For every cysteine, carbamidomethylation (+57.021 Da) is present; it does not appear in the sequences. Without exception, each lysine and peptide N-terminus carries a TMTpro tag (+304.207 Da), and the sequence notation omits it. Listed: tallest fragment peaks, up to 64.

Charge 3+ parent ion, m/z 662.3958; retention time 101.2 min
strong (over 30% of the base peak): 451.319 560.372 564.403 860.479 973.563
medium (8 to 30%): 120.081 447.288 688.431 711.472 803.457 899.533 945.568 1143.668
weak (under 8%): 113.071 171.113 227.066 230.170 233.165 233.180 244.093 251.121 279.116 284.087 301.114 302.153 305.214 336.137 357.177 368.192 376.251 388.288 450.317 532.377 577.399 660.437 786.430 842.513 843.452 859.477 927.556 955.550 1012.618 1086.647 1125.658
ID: AAIQDGLLGMFLK (0.99)
Explained intensity: 96% | Protein: ER membrane protein complex subunit 1 (Emc1, A0A8I5ZYA8) | Residues: 477-489 | Protein's organism: Rattus norvegicus | Neutral mass: 1984.166 Da | Residues the ladder does not order: none
Peak identities: b6 at 860.479, y1 at 451.319, b7 at 973.563, b3 at 560.372, y2 at 564.403, y3 at 711.472, y5 at 899.533, b2 at 447.288, b5 at 803.457, b4 at 688.431, b9 at 1143.668, immonium F at 120.081, a7 at 945.568, b8 at 1086.647, y4 at 842.513, int(QD) at 244.093, int(QDG) at 301.114, b1 at 376.251, b7-H2O at 955.550, y6 at 1012.618, int(MF-CO) at 251.121, tag ion at 305.214, a3 at 532.377, b6-NH3 at 843.452, int(IQD) at 357.177, int(GMF) at 336.137, b9-H2O at 1125.658, int(LGM) at 302.153, b5-NH3 at 786.430, a4 at 660.437, int(MF) at 279.116, int(GL) at 171.113

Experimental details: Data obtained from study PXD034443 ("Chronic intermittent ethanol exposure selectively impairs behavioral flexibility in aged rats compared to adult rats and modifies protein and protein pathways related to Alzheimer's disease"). The material is from Rattus norvegicus. The digesting enzyme was trypsin. Acquisition instrument: Q Exactive HF.